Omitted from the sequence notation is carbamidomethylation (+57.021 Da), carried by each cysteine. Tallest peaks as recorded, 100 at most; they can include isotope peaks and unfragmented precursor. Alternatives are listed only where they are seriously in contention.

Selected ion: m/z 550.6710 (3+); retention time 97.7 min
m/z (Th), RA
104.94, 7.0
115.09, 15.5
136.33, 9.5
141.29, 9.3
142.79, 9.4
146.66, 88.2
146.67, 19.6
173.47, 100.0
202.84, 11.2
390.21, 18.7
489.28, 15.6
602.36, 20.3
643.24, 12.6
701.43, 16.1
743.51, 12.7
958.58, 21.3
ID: ILEGVPQVLVLVTGGR (0.90)
Modifications: none
Chemical formula: C75H132N20O21
Calculated monoisotopic mass: 1648.9876 Da
Mass error: +2.2 ppm
Intensity explained: 18%
Cleavages seen: 4 of 15
Species: Labeo rohita
Annotation: 602.36 y6, 390.21 y4, 701.43 y7, 489.28 y5

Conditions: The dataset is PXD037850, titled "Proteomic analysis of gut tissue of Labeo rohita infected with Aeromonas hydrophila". The specimen is from Labeo rohita. Recorded for this sample: material: intestine tissue; treatment: vehicle (PBS injection); time: 48 hours post infection. Proteins were digested with trypsin. The spectra come from Orbitrap Fusion, and fragmentation was by HCD.